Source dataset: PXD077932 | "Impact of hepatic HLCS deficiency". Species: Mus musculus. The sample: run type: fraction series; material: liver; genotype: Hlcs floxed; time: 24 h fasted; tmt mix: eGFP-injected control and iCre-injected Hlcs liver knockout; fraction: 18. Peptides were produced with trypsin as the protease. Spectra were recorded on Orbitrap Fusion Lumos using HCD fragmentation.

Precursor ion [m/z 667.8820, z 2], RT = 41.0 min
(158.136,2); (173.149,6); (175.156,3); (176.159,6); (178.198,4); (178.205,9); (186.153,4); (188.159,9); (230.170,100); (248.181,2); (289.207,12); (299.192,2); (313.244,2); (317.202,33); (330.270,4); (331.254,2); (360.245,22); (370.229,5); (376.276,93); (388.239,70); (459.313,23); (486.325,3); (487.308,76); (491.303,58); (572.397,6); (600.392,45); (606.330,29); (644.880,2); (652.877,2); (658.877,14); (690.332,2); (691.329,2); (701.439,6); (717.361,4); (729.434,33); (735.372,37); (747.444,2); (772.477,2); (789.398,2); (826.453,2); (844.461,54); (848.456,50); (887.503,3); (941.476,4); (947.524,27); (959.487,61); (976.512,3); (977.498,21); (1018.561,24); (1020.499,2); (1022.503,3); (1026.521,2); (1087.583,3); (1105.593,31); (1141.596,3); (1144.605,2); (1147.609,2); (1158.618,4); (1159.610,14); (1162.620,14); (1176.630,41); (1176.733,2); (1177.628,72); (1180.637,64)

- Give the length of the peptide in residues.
  Peptide length = 8 residues.

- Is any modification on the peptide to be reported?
  Yes. Reportable: a TMT 6/10/11-plex tag on the N-terminus and a TMT 6/10/11-plex tag on K8.

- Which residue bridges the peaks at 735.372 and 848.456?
  A gap of 113.084 fits leucine or isoleucine (L/I), residue mass 113.084.

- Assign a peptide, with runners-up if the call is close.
  [+229.1629]-SAVLEDDK[+229.1629] (0.99)

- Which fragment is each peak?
  376.276 y1, 491.303 y2, 606.330 y3, 735.372 y4, 848.456 y5, 947.524 y6, 1018.561 y7, 317.202 b1, 388.239 b2, 487.308 b3, 600.392 b4, 729.434 b5, 844.461 b6, 959.487 b7, 717.361 y4-H2O, 370.229 b2-H2O, 826.453 b6-H2O, 941.476 b7-H2O, 289.207 a1, 360.245 a2, 459.313 a3, 572.397 a4, 701.439 a5, 658.877 precursor-H2O^2, 230.170 whole tag

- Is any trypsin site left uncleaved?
  There are none.

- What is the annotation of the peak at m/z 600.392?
  That's b4 at m/z 600.392, in other words the first 4 residues (SAVL), charge 1+.

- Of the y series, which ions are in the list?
  y1, y2, y3, y4, y5, y6 and y7.